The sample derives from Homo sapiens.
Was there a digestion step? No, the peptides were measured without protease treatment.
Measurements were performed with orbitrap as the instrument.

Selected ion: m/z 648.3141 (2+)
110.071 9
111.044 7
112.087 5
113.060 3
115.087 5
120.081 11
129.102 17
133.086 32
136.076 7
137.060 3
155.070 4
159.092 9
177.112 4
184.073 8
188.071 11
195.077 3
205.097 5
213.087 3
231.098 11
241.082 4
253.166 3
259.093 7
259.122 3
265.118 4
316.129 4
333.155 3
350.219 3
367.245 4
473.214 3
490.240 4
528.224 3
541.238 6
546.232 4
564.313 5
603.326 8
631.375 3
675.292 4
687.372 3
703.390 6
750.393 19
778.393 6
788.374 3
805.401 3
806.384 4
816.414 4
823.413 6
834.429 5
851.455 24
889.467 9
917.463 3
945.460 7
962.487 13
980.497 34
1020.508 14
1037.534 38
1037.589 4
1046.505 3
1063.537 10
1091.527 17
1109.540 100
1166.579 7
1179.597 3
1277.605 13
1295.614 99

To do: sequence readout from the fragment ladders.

Precursor neutral mass is 1294.614 Da (m/z 648.3141, charge state 2+).

From the C-terminus, the y series, with water plus one proton (19.018) as its origin:
y1 205.097: +186.079 = W
y3 490.240: +285.143 = a gap, perhaps E + R, or V + W
y4 603.326: +113.086 = L/I
y5 750.393: +147.067 = F
y7 1037.534: +287.141 = a gap, perhaps M + R, or T + W
y8 1166.579: +129.045 = E
Remainder from the last y ion to MH+: 129.04 = E

b-ion series, N-terminus onward, starting at 1.007 (a proton):
b2 259.093: +258.086 = a mass that would fit E + E
b4 546.232: +287.139 = a gap, perhaps M + R, or T + W
b6 806.384: +260.152 = a gap, perhaps F + L/I
b7 962.487: +156.103 = R
b8 1091.527: +129.040 = E
Mass difference, last b ion to MH+ minus H2O: 186.08 = W

Partial sequence: EE<gap 287.139>FLREW. L = Leu or Ile.

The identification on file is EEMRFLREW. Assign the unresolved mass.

287.139 Da is MR, whose residues add up to 287.142.
Its calculated mass is 1294.613 Da, and the precursor gives 1294.614.

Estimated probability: 0.99
Explained peaks: 112.087: R-17 immonium | 120.081: F immonium | 159.092: W immonium | 205.097: y1 | 231.098: a2 | 241.082: b2-18 | 259.093: b2 | 316.129: y2-18 | 473.214: y3-17 | 490.240: y3 | 528.224: b4-18 | 546.232: b4 | 603.326: y4 | 675.292: b5-18 | 750.393: y5 | 778.393: a6 | 788.374: b6-18 | 806.384: b6 | 889.467: y6-17 | 945.460: b7-17 | 962.487: b7 | 1020.508: y7-17 | 1037.534: y7 | 1063.537: a8 | 1091.527: b8 | 1166.579: y8 | 1295.614: precursor